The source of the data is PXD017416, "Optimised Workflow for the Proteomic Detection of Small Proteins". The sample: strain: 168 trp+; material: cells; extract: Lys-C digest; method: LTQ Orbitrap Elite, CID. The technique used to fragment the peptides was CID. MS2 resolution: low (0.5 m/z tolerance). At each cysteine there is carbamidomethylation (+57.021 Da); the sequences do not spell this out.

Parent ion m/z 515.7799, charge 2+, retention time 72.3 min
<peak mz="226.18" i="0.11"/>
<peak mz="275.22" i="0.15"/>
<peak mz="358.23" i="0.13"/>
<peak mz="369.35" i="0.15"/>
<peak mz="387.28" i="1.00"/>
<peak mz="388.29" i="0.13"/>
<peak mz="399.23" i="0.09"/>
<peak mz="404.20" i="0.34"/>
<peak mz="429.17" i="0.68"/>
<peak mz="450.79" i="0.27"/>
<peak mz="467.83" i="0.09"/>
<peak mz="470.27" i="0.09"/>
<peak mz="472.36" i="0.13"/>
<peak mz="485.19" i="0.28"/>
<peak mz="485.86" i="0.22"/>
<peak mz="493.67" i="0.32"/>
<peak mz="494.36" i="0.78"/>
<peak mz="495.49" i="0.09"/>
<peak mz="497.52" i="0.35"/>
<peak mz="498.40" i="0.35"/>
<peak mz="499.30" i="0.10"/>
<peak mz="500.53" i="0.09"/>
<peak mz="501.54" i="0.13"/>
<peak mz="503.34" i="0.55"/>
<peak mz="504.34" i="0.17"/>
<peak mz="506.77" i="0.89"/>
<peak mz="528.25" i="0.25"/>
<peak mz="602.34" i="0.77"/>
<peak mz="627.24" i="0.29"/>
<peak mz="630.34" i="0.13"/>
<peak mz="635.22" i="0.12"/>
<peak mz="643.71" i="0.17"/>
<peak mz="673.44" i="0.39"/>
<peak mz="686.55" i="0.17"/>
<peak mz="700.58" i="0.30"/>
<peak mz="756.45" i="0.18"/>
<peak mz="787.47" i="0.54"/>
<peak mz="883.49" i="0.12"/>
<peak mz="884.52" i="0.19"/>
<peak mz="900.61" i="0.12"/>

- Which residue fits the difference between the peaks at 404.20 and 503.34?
  The two peaks differ by 99.14; this matches valine (V), residue mass 99.07.

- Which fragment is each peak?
  y3 +GAK 275.22 | y4 +E 404.20 | y5 +V 503.34 | y6 +V 602.34 | y7 +A 673.44 | y8 +N 787.47 | y9 +I 900.61 | y9++ 450.79 | b3 +(+43.01)-SIN 358.23 | b4 +A 429.17 | b5 +V 528.25 | b6 +V 627.24 | b7 +E 756.45 | b9 +GA 884.52 | y9-NH3 883.49 | b2-H2O 226.18 | p-H2O++ 506.77 | y5 M+1 504.34

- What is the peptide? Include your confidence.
  (+43.01)-SINAVVEGAK - 90%

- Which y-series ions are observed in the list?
  y3, y4, y5, y6, y7, y8 and y9.

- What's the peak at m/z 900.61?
  The peak at m/z 900.61 comes from y9, that is, the last 9 residues (INAVVEGAK), charge 1+.

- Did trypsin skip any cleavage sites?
  No, none.

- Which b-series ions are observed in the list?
  b3, b4, b5, b6, b7 and b9.